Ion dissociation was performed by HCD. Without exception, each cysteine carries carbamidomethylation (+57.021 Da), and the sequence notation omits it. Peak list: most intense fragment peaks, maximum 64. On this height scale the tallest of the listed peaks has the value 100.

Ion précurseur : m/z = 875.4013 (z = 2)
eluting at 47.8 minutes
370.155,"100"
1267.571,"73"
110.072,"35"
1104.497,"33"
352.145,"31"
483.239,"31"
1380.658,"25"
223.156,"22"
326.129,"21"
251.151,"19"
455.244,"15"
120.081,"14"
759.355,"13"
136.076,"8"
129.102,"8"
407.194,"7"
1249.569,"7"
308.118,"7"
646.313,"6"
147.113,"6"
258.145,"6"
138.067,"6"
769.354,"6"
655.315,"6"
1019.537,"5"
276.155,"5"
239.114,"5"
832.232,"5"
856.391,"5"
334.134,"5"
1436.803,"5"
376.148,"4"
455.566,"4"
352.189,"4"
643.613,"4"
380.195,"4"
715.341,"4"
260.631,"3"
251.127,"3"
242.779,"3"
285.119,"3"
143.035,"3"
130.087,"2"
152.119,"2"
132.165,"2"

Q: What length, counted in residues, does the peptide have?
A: Peptide length = 14 residues.

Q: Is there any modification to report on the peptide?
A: No.

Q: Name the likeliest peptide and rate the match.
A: MTHIYTFSNTFMEK
How sure: firm
Other candidates: none

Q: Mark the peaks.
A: y1 (147.113) | y2 (276.155) | y3 (407.194) | y5 (655.315) | y6 (769.354) | y7 (856.391) | y9 (1104.497) | y10 (1267.571) | y11 (1380.658) | y12^2+ (759.355) | b3 (370.155) | b4 (483.239) | b5 (646.313) | y1-H2O (129.102) | y1-NH3 (130.087) | y2-H2O (258.145) | y10-H2O (1249.569) | b3-H2O (352.145) | a4 (455.244) | int(HI-CO) (223.156) | int(TH) (239.114) | int(HI) (251.151) | H immonium (110.072) | F immonium (120.081) | Y immonium (136.076)

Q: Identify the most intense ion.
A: At m/z 370.155 the ion is b3, which denotes the first 3 residues (MTH), charge 1+.